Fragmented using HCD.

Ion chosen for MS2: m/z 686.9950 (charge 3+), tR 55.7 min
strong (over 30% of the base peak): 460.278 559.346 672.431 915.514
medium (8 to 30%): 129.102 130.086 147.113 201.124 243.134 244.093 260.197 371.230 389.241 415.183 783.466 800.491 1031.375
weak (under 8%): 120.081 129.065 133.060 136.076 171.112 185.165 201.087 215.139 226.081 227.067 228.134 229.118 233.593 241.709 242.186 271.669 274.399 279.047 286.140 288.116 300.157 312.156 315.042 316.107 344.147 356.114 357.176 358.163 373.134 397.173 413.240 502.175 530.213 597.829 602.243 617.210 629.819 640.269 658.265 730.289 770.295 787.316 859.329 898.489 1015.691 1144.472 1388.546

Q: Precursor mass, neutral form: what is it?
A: With 1.00728 as the proton mass, (m/z − 1.00728) × 3 = 2057.963 Da.

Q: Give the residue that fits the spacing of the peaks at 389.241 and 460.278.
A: The gap equals 71.037 and corresponds to alanine (A), which has a residue mass of 71.037.

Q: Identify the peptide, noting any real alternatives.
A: GDLEDQEEDIDQIVAEIK
Confidence: 99%
Could also be: n/a

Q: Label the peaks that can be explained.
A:
y1-H2O: 129.102
y1-NH3: 130.086
y1: 147.113
internal VA: 171.112
internal AE: 201.087
internal DL-CO: 201.124
internal LE-CO: 215.139
internal DL: 229.118
y2-H2O: 242.186
internal LE: 243.134
internal DQ: 244.093
y2: 260.197
b3: 286.140
internal VAE: 300.157
internal DID: 344.147
internal IDQ: 357.176
internal DLE: 358.163
y3-H2O: 371.230
internal EDQ: 373.134
y3: 389.241
b4-H2O: 397.173
internal IVAE: 413.240
b4: 415.183
y4: 460.278
internal EDQE: 502.175
b5: 530.213
y5: 559.346
b6: 658.265
y6: 672.431
y7-NH3: 783.466
b7: 787.316
y7: 800.491
y8-NH3: 898.489
y8: 915.514
b9: 1031.375
b10: 1144.472

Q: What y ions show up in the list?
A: y1, y2, y3, y4, y5, y6, y7 and y8.